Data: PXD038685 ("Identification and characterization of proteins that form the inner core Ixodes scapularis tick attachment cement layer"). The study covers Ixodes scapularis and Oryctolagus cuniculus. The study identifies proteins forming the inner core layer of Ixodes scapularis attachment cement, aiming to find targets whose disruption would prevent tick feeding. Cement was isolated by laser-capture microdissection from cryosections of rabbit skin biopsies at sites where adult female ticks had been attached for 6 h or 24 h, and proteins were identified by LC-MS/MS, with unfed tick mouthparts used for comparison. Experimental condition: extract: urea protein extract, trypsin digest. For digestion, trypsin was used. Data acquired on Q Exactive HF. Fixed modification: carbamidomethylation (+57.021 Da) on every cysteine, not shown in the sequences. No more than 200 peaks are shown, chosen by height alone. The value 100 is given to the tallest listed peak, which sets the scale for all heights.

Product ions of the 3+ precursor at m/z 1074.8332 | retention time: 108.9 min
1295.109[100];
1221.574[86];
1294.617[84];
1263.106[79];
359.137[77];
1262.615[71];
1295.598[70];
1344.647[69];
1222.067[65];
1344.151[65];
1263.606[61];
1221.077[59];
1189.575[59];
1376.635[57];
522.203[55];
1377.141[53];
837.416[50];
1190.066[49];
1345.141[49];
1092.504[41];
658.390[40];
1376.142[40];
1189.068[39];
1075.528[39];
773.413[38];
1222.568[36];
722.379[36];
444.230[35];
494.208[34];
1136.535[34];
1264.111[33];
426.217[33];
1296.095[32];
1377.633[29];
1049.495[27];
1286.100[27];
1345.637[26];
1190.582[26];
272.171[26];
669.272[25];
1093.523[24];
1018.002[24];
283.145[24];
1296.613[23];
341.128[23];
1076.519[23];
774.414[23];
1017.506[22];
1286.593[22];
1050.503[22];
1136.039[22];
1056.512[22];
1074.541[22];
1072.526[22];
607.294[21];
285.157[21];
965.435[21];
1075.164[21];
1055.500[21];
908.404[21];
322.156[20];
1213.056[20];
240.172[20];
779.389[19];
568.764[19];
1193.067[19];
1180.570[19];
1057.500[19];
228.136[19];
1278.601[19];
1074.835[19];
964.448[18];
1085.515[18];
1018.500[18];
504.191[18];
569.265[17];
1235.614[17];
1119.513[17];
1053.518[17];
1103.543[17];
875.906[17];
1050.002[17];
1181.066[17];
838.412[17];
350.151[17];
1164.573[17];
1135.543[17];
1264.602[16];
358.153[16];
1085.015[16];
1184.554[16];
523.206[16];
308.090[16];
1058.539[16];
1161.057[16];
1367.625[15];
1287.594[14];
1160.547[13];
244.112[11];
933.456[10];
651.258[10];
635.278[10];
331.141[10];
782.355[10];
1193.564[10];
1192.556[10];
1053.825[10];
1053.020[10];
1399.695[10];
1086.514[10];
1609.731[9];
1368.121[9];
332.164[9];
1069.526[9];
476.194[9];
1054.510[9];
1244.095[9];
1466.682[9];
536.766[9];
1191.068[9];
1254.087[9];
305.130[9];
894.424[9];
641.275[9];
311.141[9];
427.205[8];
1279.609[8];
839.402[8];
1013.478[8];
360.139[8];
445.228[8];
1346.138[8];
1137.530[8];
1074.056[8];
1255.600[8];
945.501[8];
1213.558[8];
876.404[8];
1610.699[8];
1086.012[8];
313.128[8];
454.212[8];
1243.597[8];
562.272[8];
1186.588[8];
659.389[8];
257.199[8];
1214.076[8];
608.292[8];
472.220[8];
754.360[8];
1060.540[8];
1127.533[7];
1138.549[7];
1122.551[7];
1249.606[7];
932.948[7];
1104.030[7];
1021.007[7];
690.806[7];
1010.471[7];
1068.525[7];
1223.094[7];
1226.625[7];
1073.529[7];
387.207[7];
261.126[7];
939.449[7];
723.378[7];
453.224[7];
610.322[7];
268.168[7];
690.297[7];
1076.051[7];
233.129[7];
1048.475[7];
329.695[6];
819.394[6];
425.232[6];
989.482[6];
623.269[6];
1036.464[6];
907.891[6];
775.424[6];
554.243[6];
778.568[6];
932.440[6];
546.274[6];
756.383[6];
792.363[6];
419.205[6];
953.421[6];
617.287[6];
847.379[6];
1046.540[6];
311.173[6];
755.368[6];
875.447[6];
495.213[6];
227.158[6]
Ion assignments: no ion series assigned
Top candidate: no confident match